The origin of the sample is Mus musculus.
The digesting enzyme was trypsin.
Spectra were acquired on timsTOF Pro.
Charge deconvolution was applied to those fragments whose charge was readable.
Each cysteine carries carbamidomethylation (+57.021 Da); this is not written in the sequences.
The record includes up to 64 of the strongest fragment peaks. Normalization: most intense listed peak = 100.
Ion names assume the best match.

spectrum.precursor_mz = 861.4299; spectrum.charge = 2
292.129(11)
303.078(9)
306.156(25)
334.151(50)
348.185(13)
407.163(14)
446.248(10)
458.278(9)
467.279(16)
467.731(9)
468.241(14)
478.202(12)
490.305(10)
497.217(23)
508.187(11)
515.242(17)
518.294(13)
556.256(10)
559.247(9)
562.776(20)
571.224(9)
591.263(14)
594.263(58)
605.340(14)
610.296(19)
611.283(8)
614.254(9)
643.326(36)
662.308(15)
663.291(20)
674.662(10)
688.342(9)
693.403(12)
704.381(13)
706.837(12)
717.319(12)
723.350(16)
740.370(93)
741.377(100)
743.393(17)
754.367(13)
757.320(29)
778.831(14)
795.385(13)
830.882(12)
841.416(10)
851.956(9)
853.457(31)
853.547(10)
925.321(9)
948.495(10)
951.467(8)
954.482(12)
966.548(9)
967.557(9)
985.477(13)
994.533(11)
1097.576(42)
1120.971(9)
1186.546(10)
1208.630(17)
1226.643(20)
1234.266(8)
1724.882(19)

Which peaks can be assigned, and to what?
306.156: a2
334.151: b2
497.217: b3
594.263: PPHFD internal
643.326: y5
723.350: y6-NH3
740.370: y6
853.457: y7
966.548: y8
967.557: y8 13C
1097.576: y9
1208.630: y10-NH3

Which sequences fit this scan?
FWYQMILPPHFDK
Est. probability: 99%
Competing matches: none

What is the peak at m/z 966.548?
Peak at m/z 966.548, assigned y8: the last 8 residues (ILPPHFDK), charge 1+.